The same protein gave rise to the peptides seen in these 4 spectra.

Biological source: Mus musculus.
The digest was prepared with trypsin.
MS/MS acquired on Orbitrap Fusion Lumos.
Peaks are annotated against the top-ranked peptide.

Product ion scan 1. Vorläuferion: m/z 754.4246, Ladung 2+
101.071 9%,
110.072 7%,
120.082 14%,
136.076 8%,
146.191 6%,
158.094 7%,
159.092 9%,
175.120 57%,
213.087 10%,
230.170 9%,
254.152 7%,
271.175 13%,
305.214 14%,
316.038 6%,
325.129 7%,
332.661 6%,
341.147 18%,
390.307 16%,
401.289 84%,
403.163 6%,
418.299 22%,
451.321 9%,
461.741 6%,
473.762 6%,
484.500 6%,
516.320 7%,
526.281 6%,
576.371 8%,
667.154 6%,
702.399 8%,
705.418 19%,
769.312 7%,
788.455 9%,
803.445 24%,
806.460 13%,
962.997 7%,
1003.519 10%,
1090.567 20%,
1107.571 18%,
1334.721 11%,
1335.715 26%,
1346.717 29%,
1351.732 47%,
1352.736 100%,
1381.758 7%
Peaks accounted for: y3+ at 401.289; y1+ at 175.120; y6+ at 803.445; b1+ at 418.299; y9+ at 1090.567; b4+ at 705.418; b7+ at 1107.571; a1+ at 390.307; cleaved tag at 305.214; b5+ at 806.460; y2-NH3+ at 271.175; y8+ at 1003.519; b5-H2O+ at 788.455; W immonium at 159.092; b3+ at 576.371; y5+ at 702.399; y1-NH3+ at 158.094; y4+ at 516.320; int. TWD at 403.163
Best hit: (+304.21)-LSAETWDLLR (very likely, 90%)

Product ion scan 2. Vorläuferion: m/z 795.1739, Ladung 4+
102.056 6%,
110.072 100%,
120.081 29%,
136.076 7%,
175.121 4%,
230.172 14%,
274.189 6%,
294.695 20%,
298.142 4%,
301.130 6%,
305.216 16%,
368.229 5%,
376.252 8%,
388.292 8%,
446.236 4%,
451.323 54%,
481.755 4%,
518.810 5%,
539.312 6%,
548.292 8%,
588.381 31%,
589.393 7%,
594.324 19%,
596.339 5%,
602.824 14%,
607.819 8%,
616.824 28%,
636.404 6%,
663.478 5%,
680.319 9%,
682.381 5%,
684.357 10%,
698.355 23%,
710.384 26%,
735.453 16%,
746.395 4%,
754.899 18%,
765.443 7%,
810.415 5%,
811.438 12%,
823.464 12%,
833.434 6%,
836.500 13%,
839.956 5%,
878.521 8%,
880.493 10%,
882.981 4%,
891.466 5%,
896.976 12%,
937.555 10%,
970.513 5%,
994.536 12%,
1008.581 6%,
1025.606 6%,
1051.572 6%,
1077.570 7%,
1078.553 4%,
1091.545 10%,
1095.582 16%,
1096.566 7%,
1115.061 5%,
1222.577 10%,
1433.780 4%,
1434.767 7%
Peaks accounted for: H immonium at 110.072; y1+ at 451.323; y2+ at 588.381; F immonium at 120.081; b9++ at 616.824; b4+ at 710.384; b10++ at 698.355; y2++ at 294.695; b11++ at 754.899; b8+ at 1095.582; cleaved tag at 305.216; y3+ at 735.453; y4+ at 836.500; b7+ at 994.536; b5+ at 823.464; b12++ at 811.438; b14++ at 896.976; y5+ at 937.555; b6+ at 880.493; b1+ at 376.252; b9-H2O++ at 607.819; Y immonium at 136.076; b8-H2O+ at 1077.570; b2+ at 539.312; y6+ at 1008.581; int. HY at 301.130; E immonium at 102.056; b13++ at 839.956; b3+ at 596.339; y3++ at 368.229; b15++ at 970.513; b11-NH3++ at 746.395; y13-H2O++ at 882.981; b8-NH3+ at 1078.553
Best hit: (+304.21)-AYGNLGNTHYLLGNFTEATTFHK(+304.21) (near certain, 99%)
Probable co-eluting peptide: (+304.21)-GMTPAEAEMHFLENAK(+304.21) [z=3] - b3+ at 594.324; y3+ at 636.404; y4+ at 765.443; b6+ at 891.466; y6+ at 1025.606; b8+ at 1091.545; b9+ at 1222.577

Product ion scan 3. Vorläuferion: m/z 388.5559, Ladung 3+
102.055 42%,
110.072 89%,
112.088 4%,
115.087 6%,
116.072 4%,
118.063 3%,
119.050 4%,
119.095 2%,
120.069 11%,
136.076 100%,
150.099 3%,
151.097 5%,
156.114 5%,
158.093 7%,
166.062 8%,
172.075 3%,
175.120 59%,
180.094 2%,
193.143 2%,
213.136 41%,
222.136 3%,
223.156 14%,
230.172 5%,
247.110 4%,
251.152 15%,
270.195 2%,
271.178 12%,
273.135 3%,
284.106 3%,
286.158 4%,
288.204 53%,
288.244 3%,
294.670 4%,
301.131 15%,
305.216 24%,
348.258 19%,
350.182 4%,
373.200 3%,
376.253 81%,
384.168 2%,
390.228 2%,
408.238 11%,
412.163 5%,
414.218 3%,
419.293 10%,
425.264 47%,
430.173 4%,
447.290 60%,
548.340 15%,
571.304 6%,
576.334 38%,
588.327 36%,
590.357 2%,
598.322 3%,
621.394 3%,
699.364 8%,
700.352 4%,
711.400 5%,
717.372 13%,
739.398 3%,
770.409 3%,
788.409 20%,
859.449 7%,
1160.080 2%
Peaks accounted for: Y immonium at 136.076; H immonium at 110.072; b1+ at 376.253; b2+ at 447.290; y1+ at 175.120; y2+ at 288.204; y3+ at 425.264; E immonium at 102.055; y3++ at 213.136; b3+ at 576.334; y4+ at 588.327; cleaved tag at 305.216; y6+ at 788.409; a1+ at 348.258; a3+ at 548.340; int. HL at 251.152; int. YH at 301.131; int. HL-CO at 223.156; y5+ at 717.372; y2-NH3+ at 271.178; y3-NH3+ at 408.238; a2+ at 419.293; y5-H2O+ at 699.364; y1-NH3+ at 158.093; y4-NH3+ at 571.304; int. EYH-H2O at 412.163; a4+ at 711.400; R-NH3 immonium at 112.088; y5-H2O++ at 350.182; int. EYH at 430.173; y4++ at 294.670; y4-NH3++ at 286.158; int. YH-CO at 273.135; b4+ at 739.398; int. YHL at 414.218; y2-H2O+ at 270.195
Best hit: (+304.21)-AAEYHLR (near certain, 99%)

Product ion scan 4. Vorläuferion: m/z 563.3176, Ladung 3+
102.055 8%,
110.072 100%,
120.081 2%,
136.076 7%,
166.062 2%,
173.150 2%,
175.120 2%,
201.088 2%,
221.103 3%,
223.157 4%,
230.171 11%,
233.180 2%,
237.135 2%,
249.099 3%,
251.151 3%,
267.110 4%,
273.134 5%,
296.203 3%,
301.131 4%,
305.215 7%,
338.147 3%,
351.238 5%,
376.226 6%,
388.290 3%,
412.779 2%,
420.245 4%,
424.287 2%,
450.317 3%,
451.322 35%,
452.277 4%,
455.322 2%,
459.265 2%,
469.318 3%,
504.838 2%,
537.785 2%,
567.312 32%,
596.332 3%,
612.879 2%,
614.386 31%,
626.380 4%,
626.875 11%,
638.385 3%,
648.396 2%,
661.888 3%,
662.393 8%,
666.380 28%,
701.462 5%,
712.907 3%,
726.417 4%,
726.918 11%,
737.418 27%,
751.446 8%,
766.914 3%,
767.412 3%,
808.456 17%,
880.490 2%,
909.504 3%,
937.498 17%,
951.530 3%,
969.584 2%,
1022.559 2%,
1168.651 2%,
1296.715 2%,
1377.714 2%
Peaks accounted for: H immonium at 110.072; y1+ at 451.322; b2+ at 567.312; y2+ at 614.386; b3+ at 666.380; b4+ at 737.418; b5+ at 808.456; b6+ at 937.498; y3+ at 751.446; E immonium at 102.055; Y immonium at 136.076; cleaved tag at 305.215; y3++ at 376.226; int. HY-CO at 273.134; int. EH at 267.110; int. HY at 301.131; int. EH-H2O at 249.099; a3+ at 638.385; int. AEH at 338.147; a6+ at 909.504; y5+ at 951.530; y4+ at 880.490; b7++ at 537.785; F immonium at 120.081; y6+ at 1022.559; a1+ at 424.287; int. AE at 201.088
Best hit: (+304.21)-FDVAAEHYK(+304.21) (near certain, 99%)

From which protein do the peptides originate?
G-protein-signaling modulator 1 (Gpsm1, Q6IR34).

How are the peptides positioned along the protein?
AYGNLGNTHYLLGNFTEATTFHK (208-230), FDVAAEHYK (262-270), AAEYHLR (305-311), LSAETWDLLR (409-418).

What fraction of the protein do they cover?
The covered part amounts to 49 of 673 residues (7%).